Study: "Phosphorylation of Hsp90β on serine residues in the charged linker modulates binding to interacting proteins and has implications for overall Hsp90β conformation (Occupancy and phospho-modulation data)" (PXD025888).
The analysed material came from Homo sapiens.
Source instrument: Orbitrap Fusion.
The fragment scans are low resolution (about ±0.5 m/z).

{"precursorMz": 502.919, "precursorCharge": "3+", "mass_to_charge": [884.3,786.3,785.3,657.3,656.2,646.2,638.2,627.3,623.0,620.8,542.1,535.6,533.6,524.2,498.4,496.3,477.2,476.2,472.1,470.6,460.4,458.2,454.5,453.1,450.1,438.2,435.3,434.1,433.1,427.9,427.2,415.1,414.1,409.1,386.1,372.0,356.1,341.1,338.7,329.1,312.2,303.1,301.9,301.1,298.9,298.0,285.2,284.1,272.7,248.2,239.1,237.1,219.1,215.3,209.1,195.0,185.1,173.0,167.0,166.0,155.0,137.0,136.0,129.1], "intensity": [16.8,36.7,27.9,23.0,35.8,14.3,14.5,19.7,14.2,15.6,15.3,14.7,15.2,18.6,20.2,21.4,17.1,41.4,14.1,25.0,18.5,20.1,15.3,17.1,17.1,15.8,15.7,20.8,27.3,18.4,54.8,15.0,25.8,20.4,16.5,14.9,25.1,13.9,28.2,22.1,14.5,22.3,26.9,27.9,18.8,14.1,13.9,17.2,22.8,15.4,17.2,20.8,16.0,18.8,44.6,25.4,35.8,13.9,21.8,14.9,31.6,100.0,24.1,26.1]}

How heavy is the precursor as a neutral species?
A neutral mass of 1505.735 Da follows from (m/z − 1.00728) × 3.

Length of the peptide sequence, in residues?
Residue count: 14.

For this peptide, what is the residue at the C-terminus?
Arginine (R).

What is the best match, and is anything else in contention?
1) K[Label:13C(6)15N(2)]TTHFVEGGDAGNR[Label:13C(6)15N(4)], 0.99

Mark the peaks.
185.1 y1, 312.2 b5++, 329.1 y7++, 356.1 y3, 409.1 y4-H2O, 427.2 y4, 458.2 b4-H2O, 476.2 b4, 477.2 b4 iso1, 524.2 y5-H2O, 542.1 y5, 656.2 y7, 785.3 y8, 884.3 y9

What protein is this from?
Large ribosomal subunit protein uL30 (RPL7, P18124), residues 223 to 236.